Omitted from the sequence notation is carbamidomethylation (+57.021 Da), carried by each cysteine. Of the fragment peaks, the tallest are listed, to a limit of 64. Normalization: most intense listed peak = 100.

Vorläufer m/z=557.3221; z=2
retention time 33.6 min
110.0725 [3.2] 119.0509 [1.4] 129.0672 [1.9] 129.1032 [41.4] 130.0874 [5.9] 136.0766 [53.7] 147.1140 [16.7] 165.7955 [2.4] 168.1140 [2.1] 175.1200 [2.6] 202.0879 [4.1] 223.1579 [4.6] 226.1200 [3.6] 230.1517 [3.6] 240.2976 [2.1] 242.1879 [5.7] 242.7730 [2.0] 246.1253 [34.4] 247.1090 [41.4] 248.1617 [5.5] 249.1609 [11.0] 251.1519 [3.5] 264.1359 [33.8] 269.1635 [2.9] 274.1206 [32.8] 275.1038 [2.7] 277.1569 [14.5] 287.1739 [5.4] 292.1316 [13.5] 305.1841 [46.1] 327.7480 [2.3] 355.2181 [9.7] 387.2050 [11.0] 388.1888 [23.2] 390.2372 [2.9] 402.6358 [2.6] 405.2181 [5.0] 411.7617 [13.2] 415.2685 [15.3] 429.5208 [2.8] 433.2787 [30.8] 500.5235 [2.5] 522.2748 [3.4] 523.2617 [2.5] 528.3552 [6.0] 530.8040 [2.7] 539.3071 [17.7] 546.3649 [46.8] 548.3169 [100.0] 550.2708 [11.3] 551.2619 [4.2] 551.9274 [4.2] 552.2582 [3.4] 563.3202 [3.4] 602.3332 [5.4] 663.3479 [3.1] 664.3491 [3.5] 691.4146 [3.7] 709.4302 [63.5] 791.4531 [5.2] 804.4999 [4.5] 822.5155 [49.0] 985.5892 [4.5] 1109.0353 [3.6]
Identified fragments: 147.1140 y1 | 248.1617 y2 | 305.1841 y3 | 433.2787 y4 | 546.3649 y5 | 709.4302 y6 | 355.2181 y6++ | 822.5155 y7 | 411.7617 y7++ | 985.5892 y8 | 292.1316 b2 | 405.2181 b3 | 129.1032 y1-H2O | 130.0874 y1-NH3 | 230.1517 y2-H2O | 287.1739 y3-H2O | 415.2685 y4-H2O | 528.3552 y5-H2O | 691.4146 y6-H2O | 804.4999 y7-H2O | 274.1206 b2-H2O | 275.1038 b2-NH3 | 387.2050 b3-H2O | 388.1888 b3-NH3 | 550.2708 b4-H2O | 791.4531 b6-H2O | 264.1359 a2 | 548.3169 precursor-H2O++ | 242.1879 int LK | 249.1609 int YL-CO | 277.1569 int YL | 136.0766 immonium Y
Ranking: {"QYLYLKGTK": "99%"}
Modified residues: none
Intensity explained: 79%
Cleavages seen: 8 of 8
Protein: tRNA wybutosine-synthesizing protein 5 (TYW5, A2RUC4)
Observed mass: 1112.630 Da
Order taken from the database: none

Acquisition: The biological material was derived from Homo sapiens. Fragmentation by HCD.